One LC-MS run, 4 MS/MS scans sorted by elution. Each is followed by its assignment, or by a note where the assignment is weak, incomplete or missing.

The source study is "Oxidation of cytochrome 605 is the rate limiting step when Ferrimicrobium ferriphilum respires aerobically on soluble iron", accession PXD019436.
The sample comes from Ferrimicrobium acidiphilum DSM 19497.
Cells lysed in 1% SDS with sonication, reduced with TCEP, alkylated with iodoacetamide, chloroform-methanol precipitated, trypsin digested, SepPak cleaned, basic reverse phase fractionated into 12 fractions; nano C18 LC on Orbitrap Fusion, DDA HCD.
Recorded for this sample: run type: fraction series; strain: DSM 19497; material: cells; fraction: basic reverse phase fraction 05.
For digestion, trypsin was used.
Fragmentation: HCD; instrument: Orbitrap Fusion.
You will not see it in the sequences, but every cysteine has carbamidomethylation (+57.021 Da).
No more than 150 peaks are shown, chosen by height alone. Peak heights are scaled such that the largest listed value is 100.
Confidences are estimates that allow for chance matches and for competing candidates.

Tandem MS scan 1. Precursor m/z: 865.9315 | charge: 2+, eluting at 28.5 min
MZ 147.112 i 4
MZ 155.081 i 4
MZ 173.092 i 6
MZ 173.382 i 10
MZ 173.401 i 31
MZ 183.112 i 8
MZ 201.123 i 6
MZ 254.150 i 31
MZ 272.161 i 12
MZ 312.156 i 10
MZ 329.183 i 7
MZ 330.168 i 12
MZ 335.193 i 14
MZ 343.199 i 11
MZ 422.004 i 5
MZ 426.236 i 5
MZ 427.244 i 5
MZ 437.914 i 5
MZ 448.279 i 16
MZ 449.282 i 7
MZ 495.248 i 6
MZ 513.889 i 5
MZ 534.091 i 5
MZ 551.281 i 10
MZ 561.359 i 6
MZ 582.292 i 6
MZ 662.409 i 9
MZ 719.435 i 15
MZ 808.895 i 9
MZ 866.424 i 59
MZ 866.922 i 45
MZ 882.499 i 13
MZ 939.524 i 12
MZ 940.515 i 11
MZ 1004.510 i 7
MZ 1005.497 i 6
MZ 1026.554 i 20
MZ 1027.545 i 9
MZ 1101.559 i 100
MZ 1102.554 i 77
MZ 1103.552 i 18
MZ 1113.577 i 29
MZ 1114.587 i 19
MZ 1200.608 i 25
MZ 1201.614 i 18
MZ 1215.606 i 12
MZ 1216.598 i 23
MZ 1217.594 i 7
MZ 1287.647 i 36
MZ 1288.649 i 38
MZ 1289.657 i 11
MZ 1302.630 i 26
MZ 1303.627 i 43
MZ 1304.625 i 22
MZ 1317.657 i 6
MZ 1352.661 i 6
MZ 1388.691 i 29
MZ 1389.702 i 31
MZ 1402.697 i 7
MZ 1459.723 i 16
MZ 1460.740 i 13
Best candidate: VTQVSN(+0.98)PSGDLQESIR [low]; else VTQ(+0.98)VSNPSGDLQESIR [very low]
Protein: Cell shape-determining protein MreC (mreC, A0A0D8FXX3)
Precursor neutral mass: 1729.848 Da
Peak annotations (first sequence):
1101.559,y10
1102.554,y10 13C
1303.627,y12
1216.598,y11
1304.625,y12 13C
1103.552,y10 13C2
330.168,int ESI
312.156,b3-NH3
551.281,y10++
183.112,b2-H2O
1402.697,y13
1004.510,y9
1217.594,y11 13C
329.183,b3
201.123,b2

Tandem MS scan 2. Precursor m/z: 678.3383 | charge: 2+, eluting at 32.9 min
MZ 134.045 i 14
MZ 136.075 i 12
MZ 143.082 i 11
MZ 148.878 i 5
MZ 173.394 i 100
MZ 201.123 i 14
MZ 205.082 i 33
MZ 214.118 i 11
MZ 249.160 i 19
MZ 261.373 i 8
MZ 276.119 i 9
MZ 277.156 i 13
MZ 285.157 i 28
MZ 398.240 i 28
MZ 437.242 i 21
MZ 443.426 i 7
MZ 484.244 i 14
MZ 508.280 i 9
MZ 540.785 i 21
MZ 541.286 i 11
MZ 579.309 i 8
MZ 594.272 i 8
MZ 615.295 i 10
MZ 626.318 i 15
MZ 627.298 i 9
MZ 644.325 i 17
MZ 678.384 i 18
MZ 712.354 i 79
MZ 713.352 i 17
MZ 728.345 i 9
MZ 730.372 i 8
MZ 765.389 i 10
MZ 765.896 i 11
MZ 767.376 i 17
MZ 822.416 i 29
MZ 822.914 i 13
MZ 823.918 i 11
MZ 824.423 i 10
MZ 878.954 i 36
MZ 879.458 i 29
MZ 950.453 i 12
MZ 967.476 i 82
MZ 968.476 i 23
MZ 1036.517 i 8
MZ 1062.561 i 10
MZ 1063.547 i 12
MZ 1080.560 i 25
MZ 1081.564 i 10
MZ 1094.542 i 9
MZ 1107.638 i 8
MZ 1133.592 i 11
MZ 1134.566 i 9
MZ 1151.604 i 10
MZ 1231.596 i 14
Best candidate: VTLDNTPPELAAD [high]
PTMs: none
Matched intensity: 45%
Protein: Cell shape-determining protein MreB (mreB1, A0A0D8FY42)
Precursor neutral mass: 1354.662 Da
Stretches of unproven order: V1-T2, L3-T6, P8-E9
Peak annotations:
967.476,b9
712.354,y7
205.082,y2
1080.560,b10
968.476,b9 13C
437.242,int PPEL
644.325,b6
713.352,y7 13C
626.318,b6-H2O
134.045,y1
201.123,b2
950.453,b9-NH3
143.082,int AA
1133.592,b11-H2O
615.295,y6
1081.564,b10 13C
1062.561,b10-H2O
1151.604,b11
1134.566,b11-NH3
508.280,int PPELA
276.119,y3
627.298,b6-NH3

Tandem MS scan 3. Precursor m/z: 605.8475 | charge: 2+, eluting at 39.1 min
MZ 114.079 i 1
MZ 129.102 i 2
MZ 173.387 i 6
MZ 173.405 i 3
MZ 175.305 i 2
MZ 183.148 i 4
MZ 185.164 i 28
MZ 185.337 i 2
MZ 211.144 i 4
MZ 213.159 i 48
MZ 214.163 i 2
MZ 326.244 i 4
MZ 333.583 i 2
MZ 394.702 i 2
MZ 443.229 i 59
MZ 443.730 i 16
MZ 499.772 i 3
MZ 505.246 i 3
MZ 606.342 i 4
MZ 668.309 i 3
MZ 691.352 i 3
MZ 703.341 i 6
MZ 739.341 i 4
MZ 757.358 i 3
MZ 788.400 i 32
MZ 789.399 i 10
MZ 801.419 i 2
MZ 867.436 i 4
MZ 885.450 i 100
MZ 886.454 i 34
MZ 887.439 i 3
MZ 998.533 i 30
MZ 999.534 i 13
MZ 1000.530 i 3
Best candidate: LVLPPYFYAK [fairly high]
PTMs: none
Matched intensity: 92%
Protein: Heme-binding protein A (hbpA, A0A0D8FTQ9)
Precursor neutral mass: 1209.680 Da
Stretches of unproven order: L1-V2, Y6-K10
Peak annotations:
885.450,y7
443.229,y7++
213.159,b2
886.454,y7 13C
788.400,y6
998.533,y8
185.164,a2
443.730,y7++ 13C
999.534,y8 13C
789.399,y6 13C
183.148,int LP-CO
326.244,b3
211.144,int LP
739.341,int PPYFYA
499.772,y8++
1000.530,y8 13C2
505.246,int PPYF
691.352,y5
668.309,int PPYFY
214.163,b2 13C
394.702,y6++
129.102,y1-H2O

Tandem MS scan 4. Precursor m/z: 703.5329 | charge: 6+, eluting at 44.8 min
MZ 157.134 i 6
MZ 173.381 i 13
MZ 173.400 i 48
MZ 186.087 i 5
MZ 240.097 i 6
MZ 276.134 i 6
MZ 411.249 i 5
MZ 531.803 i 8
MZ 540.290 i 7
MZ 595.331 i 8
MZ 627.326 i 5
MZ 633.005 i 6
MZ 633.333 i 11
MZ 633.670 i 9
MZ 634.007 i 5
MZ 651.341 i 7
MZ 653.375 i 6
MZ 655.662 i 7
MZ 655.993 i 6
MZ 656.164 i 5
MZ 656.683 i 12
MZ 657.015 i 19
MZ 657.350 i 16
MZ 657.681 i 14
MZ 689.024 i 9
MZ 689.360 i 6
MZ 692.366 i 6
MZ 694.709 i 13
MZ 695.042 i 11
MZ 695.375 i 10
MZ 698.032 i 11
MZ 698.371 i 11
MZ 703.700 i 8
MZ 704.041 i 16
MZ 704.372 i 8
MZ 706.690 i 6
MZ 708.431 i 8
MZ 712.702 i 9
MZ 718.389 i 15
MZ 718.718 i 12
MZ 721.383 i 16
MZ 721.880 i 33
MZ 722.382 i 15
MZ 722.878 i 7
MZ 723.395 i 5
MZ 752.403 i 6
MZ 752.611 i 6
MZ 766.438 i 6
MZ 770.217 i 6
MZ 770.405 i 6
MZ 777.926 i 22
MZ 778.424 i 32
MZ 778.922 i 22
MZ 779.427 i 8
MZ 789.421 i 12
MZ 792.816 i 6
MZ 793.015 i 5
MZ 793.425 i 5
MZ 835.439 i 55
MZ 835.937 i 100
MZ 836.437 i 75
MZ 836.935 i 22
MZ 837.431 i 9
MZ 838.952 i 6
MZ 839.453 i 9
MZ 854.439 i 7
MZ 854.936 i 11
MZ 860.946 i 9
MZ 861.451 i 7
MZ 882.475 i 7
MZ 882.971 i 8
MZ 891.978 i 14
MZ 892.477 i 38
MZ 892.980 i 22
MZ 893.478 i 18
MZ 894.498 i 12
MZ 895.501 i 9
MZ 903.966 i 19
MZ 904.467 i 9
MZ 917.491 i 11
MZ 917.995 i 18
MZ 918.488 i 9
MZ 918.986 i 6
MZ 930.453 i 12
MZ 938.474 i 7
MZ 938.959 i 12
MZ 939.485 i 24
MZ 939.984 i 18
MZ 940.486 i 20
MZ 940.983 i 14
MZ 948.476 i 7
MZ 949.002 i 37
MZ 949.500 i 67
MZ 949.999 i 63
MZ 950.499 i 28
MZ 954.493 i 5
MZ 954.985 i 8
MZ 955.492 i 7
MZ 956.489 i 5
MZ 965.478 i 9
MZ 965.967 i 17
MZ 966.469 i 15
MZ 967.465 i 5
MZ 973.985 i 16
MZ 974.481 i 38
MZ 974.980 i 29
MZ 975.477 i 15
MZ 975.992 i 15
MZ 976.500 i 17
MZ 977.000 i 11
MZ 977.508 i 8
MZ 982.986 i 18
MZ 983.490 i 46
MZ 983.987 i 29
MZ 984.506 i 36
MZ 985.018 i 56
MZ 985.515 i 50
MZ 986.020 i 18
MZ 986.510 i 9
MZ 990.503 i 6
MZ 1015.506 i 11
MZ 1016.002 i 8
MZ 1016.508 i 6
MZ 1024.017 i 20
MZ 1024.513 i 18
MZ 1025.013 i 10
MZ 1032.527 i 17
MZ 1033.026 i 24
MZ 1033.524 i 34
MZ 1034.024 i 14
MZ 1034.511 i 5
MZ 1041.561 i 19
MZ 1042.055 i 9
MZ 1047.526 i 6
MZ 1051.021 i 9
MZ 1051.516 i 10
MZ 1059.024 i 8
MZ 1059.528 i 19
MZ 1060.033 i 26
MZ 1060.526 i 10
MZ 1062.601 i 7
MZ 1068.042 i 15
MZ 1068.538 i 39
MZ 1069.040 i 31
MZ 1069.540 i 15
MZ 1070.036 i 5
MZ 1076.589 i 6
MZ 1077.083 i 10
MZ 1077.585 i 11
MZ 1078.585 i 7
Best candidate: EQNSFLHGITFAGHPVSAAVALANLDIFERDQ(+0.98)LLEHVR [very low]
Precursor neutral mass: 4215.154 Da
Peak annotations:
835.937,y13++
836.437,y13++ 13C
949.500,y15++
949.999,y15++ 13C
985.018,y16++
985.515,y16++ 13C
892.477,y14++
974.481,b19-NH3++
1033.524,b20++ 13C2
721.880,y11++
778.424,y12++
974.980,b19-NH3++ 13C
950.499,y15++ 13C2
1060.033,b21-NH3++ 13C
1033.026,b20++ 13C
892.980,y14++ 13C
778.922,y12++ 13C
836.935,y13++ 13C2
1024.017,b20-NH3++
657.015,y16+++
1059.528,b21-NH3++
1041.561,y17++
1024.513,b20-NH3++ 13C
982.986,b19++
893.478,y14++ 13C2
986.020,y16++ 13C2
1032.527,b20++
973.985,b19-H2O++
657.350,y16+++ 13C
722.382,y11++ 13C
718.389,y18+++
1068.042,b21++
975.477,b19-NH3++ 13C2
1034.024,b20++ 13C3
657.681,y16+++ 13C2
694.709,y17+++
938.959,b18-NH3++
718.718,y18+++ 13C
1077.585,y18++ 13C
695.042,y17+++ 13C
633.333,y15+++
695.375,y17+++ 13C2
1077.083,y18++
1025.013,b20-NH3++ 13C2
1060.526,b21-NH3++ 13C2
837.431,y13++ 13C3
633.670,y15+++ 13C
1042.055,y17++ 13C
779.427,y12++ 13C2
722.878,y11++ 13C2
938.474,b18-H2O++
655.662,b19+++
540.290,y4
240.097,b2-H2O
655.993,b19+++ 13C
653.375,y5
276.134,int FAG
411.249,y3
634.007,y15+++ 13C2
186.087,int AN